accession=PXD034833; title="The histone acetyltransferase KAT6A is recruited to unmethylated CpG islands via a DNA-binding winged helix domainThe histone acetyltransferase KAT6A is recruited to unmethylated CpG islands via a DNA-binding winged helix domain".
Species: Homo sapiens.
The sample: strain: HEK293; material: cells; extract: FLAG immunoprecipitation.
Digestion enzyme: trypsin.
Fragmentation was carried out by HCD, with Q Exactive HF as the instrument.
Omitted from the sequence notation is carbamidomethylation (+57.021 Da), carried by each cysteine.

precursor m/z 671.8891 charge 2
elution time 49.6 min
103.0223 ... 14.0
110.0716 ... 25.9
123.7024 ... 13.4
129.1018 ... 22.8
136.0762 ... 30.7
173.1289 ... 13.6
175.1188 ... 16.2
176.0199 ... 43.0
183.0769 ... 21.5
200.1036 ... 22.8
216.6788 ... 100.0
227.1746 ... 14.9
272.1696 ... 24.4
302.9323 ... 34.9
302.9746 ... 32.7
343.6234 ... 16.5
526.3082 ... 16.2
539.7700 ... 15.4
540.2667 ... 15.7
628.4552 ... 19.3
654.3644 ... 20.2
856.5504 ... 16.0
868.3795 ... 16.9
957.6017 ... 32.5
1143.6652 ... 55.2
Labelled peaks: [(175.1188, "y1 +R"), (628.4552, "y5"), (856.5504, "y7 +EV"), (957.6017, "y8 +T"), (1143.6652, "y10 +GE"), (200.1036, "b2 +AQ"), (183.0769, "b2-NH3")]
Best hit: AQGETEVLKVIR (0.90)
Formula: C58H103N17O19
Precursor mass error: +1.5 ppm
Matched intensity: 28%
Backbone bonds with an ion: 5 of 11
Protein: Ribosome biogenesis protein NSA2 homolog (NSA2, O95478)
Position in protein: 126-137
Organism: Homo sapiens
Measured neutral mass: 1341.764 Da